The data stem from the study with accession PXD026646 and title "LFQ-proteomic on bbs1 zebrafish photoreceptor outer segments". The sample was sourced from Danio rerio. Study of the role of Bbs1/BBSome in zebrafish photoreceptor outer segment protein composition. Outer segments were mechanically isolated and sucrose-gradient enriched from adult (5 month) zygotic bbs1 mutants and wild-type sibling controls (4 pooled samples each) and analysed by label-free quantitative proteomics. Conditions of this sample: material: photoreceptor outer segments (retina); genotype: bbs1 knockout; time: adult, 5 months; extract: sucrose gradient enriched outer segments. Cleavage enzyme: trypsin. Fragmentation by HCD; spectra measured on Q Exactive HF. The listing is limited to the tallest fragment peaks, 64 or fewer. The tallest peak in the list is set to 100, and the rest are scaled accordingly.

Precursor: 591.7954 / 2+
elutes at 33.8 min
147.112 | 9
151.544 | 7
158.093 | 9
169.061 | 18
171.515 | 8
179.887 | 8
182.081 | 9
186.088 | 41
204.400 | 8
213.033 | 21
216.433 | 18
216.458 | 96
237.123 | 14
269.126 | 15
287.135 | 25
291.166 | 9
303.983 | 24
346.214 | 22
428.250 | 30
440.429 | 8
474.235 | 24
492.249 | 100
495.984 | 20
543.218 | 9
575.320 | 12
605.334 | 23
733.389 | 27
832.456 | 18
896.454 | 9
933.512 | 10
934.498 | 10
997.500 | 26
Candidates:
- GQTYQIPTM[Oxidation]K | confident
Formula: C51H83N13O17S
Precursor error: +1.0 ppm
Matched intensity: 55%
Bonds covered: 6 of 9
Protein: Branched-chain-amino-acid aminotransferase, mitochondrial isoform X1 (bcat2, A0AC58ILX1)
Position in protein: 448-457
Organism: Danio rerio
Precursor neutral mass: 1181.576 Da
Residues whose order the peaks leave open: G1-Q2, P7-M9
Fragment annotation:
147.112: y1+
158.093: a2+
169.061: b2-NH3+
186.088: b2+
269.126: b3-H2O+
287.135: b3+
428.250: y4-CH4SO+
474.235: y4-H2O+
492.249: y4+
605.334: y5+
733.389: y6+
832.456: y7-CH4SO+
896.454: y7+
997.500: y8+